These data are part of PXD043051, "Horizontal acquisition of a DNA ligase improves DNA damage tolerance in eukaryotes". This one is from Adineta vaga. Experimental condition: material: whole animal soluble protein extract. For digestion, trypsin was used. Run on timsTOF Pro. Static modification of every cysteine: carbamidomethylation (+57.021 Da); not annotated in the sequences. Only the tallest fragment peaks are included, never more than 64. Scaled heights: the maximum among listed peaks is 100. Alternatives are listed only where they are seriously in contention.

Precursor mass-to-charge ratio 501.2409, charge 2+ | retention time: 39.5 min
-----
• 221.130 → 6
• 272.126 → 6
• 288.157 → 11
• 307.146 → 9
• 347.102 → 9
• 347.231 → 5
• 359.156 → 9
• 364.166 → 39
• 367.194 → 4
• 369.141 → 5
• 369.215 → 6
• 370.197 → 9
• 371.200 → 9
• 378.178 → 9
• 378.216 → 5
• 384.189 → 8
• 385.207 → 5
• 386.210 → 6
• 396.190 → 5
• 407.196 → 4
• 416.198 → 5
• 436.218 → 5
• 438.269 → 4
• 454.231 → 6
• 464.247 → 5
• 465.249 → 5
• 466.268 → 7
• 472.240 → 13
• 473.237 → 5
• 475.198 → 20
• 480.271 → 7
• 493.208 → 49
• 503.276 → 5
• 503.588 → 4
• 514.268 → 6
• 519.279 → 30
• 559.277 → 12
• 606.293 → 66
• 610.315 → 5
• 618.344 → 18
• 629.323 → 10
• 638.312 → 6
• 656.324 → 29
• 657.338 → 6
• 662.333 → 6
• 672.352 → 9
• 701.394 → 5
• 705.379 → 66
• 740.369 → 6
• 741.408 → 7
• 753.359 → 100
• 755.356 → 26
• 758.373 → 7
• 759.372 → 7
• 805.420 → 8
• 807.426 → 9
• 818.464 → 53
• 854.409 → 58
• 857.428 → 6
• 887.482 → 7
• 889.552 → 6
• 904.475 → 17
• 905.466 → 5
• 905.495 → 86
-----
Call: FTFIEGCK (very strong)
Elemental formula: C46H68N10O13S
Calculated mass: 1000.4688 Da
Matched intensity: 38%
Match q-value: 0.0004
Order not shown by the fragments: C7-K8
Peak identities: 753.359 y(6); 606.293 y(5); 854.409 y(7); 493.208 y(4); 364.166 y(3); 475.198 y(4)-H2O; 378.178 b(3)-H2O; 307.146 y(2); 347.102 int. EGC; 638.312 b(5); 221.130 a(2); 396.190 b(3)